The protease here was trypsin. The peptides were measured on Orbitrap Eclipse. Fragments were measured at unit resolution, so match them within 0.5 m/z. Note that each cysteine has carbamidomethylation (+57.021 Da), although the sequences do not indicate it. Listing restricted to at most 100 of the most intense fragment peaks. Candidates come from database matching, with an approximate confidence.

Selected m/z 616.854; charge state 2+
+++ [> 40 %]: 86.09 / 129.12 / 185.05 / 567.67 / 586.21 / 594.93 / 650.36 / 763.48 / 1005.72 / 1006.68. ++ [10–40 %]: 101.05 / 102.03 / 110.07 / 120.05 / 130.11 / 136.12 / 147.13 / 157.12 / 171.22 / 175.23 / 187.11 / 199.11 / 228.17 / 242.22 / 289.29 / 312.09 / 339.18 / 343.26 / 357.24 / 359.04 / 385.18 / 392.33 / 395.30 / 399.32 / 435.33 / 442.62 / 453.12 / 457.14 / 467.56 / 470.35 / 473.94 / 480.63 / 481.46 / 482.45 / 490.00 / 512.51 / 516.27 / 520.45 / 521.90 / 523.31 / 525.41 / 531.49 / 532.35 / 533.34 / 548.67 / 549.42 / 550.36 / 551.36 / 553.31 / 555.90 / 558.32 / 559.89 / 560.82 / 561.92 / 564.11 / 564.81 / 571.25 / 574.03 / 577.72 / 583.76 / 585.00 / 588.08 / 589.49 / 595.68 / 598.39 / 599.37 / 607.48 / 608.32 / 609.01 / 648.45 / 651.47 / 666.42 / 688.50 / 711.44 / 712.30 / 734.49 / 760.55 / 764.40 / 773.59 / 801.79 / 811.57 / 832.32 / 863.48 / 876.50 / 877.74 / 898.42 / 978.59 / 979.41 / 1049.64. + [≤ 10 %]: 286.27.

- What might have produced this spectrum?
  1. VKEIITPGGYR | 0.99

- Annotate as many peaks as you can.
    175.23 y1
  395.30 y3
  549.42 y5
  650.36 y6
  763.48 y7
  876.50 y8
  1005.72 y9
  567.67 y10++
  228.17 b2
  357.24 b3
  470.35 b4
  157.12 y1-H2O
  339.18 b3-H2O
  608.32 p-H2O++
  86.09 imm(L/I)
  136.12 imm(Y)
  550.36 y5 iso1
  651.47 y6 iso1
  764.40 y7 iso1
  1006.68 y9 iso1

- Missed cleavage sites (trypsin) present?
  1 missed: after K2.

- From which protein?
  Malic enzyme (TGME49_286440, A0A125YY60), residues 249 to 259.

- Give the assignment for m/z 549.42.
  The ion at m/z 549.42 is y5, corresponding to the last 5 residues (PGGYR), charge 1+.

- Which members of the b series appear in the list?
  b2, b3 and b4.